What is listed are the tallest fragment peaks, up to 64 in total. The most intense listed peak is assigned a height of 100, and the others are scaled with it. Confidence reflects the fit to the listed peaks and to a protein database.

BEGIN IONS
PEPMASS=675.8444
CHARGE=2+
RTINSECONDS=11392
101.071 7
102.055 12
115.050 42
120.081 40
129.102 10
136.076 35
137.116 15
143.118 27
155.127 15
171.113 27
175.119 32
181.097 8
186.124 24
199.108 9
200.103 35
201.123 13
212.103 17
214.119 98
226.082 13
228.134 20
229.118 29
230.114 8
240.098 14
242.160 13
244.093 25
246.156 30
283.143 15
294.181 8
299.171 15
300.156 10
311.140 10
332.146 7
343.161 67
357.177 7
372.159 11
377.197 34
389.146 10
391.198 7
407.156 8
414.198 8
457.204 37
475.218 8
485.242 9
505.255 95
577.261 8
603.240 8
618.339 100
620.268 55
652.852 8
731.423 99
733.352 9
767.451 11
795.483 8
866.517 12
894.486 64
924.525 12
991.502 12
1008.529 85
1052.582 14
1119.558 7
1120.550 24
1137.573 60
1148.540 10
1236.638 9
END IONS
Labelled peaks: 101.071: imm. Q | 102.055: imm. E | 115.050: b1 | 136.076: imm. Y | 175.119: y1 | 186.124: a2 | 201.123: int(VE-CO) | 214.119: b2 | 226.082: int(EN-H2O) | 229.118: int(VE) | 244.093: int(EN) | 246.156: y2 | 343.161: b3 | 377.197: y3 | 389.146: int(ENY-H2O) | 391.198: int(NYL) | 407.156: int(ENY) | 457.204: b4 | 505.255: y4 | 603.240: b5-NH3 | 618.339: y5 | 620.268: b5 | 731.423: y6 | 733.352: b6 | 894.486: y7 | 991.502: y8-NH3 | 1008.529: y8 | 1119.558: y9-H2O | 1120.550: y9-NH3 | 1137.573: y9 | 1236.638: y10
What it could be:
1. (carb)-AVENYLIQMAR 99%
Chemical formula: C58H95N17O18S
Theoretical neutral mass: 1349.6762 Da
Mass error: -1.4 ppm
Matched intensity: 72%
Cleavages seen: 10 of 10
Protein match: Programmed cell death protein 5 (PDCD5, O14737)
Protein's organism: Homo sapiens
Measured neutral mass: 1349.674 Da
Order not fixed by the main ion series: none

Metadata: Sample from Homo sapiens. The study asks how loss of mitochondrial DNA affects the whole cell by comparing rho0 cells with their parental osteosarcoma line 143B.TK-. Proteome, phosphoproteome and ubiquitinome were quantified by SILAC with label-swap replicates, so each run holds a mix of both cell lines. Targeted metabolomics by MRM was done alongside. The sample: material: cells; strain: 143B.TK- and its rho0 derivative (mixed); method: SILAC labelling, Q Exactive; silac mix: rho0 cells versus parental 143B.TK- cells. Digestion protease: trypsin. Fragmented by HCD.